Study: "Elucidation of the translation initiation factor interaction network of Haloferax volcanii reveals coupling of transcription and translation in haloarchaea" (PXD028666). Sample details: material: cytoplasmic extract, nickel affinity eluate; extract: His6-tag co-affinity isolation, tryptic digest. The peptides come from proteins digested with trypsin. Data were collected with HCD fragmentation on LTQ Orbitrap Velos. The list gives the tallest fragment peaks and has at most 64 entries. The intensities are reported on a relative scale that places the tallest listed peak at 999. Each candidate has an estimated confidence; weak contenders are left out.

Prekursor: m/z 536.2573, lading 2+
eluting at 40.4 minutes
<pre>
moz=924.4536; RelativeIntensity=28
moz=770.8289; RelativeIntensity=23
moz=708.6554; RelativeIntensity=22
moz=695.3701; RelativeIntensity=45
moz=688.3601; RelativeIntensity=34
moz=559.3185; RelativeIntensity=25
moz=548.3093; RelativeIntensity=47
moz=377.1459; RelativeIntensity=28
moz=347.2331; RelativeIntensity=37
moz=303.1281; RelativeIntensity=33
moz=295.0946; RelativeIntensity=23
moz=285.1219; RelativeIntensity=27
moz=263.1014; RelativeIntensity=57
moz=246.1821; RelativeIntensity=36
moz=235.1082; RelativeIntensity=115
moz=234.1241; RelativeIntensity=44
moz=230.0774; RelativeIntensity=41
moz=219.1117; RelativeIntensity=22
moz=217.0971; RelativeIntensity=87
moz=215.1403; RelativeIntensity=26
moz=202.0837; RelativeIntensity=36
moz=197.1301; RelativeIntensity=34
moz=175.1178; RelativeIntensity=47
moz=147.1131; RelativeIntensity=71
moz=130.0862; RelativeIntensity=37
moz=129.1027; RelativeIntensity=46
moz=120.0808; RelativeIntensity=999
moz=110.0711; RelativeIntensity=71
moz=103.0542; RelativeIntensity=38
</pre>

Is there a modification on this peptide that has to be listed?
None.

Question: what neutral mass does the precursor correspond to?
Mass (neutral) 1070.500 Da, computed as (m/z − 1.00728) × 2.

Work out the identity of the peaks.
147.1131 y1 +K; 246.1821 y2 +V; 347.2331 y3 +T; 548.3093 y5 +SN; 695.3701 y6 +F; 924.4536 y8 +DN; 263.1014 b2 +FD; 377.1459 b3 +N; 129.1027 y1-H2O; 130.0862 y1-NH3; 235.1082 a2; 202.0837 int SN; 230.0774 int DN; 285.1219 int SNT-H2O; 303.1281 int SNT; 120.0808 imm. F

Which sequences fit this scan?
#1 FDNFSNTVK - 99%